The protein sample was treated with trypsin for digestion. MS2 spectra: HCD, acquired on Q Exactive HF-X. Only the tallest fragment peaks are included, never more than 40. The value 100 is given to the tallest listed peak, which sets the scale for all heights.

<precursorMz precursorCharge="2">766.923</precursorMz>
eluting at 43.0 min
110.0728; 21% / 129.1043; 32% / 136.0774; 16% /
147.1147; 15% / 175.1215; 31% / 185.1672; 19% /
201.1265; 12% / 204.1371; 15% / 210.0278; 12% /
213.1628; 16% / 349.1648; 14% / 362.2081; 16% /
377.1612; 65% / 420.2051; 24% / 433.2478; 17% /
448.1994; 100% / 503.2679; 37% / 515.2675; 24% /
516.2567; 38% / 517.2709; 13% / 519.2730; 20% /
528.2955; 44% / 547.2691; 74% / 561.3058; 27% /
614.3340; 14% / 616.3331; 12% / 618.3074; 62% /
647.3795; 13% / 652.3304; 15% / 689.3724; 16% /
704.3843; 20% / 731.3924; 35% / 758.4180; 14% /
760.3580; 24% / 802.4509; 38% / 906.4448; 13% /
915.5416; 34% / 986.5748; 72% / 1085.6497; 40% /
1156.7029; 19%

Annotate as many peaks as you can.
147.1147 -> y1 +K | 204.1371 -> y2 +G | 362.2081 -> y4 +GT | 433.2478 -> y5 +A | 561.3058 -> y7 +GA | 689.3724 -> y8 +Q | 802.4509 -> y9 +I | 915.5416 -> y10 +I | 986.5748 -> y11 +A | 1085.6497 -> y12 +V | 647.3795 -> y14^2+ +HA | 377.1612 -> b3 +[Gln->pyro-Glu]-QQH | 448.1994 -> b4 +A | 547.2691 -> b5 +V | 618.3074 -> b6 +A | 731.3924 -> b7 +I | 129.1043 -> y1-H2O | 349.1648 -> a3 | 420.2051 -> a4 | 519.2730 -> a5 | 110.0728 -> imm. H

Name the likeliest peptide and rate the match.
[Gln->pyro-Glu]-QQHAVAIIQGAAGTGK
Estimated confidence: 0.99

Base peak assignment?
m/z 448.1994 is b4: the first 4 residues (QQHA), charge 1+.